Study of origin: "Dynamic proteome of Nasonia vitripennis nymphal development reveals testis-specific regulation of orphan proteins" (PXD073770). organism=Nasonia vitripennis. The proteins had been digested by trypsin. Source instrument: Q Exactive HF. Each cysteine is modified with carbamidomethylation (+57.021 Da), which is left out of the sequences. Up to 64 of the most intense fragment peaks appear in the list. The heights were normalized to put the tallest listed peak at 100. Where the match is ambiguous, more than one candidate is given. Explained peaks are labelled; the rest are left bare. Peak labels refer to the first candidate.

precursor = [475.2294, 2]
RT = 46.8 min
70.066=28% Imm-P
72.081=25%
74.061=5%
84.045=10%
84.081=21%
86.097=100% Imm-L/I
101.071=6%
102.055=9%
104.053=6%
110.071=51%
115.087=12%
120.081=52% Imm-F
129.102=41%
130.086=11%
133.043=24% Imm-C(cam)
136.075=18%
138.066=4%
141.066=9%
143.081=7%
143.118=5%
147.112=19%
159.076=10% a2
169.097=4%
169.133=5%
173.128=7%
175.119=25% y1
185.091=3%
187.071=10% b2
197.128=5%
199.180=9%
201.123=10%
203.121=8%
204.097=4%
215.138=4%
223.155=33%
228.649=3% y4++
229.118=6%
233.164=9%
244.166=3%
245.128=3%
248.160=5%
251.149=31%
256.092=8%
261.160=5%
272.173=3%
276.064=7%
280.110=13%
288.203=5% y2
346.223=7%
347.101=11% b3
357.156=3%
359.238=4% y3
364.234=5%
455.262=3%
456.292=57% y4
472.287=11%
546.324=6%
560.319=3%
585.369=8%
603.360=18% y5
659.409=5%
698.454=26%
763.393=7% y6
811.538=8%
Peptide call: ADCFPALR (near certain, 99%)
Formula: C41H64N12O12S | Calculated monoisotopic mass: 948.4487 Da | Share of listed intensity explained: 40% | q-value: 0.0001 | Protein match: Uncharacterized protein (A0A7M7QHU2) | Protein positions: 155-162 | Protein's organism: Nasonia vitripennis
Another precursor seems to contribute: HLLLPISR, 2+, precursor 474.80. Ions: b2 251.15, b3 364.23, y4 472.29, y5 585.37, y6 698.45, y7 811.54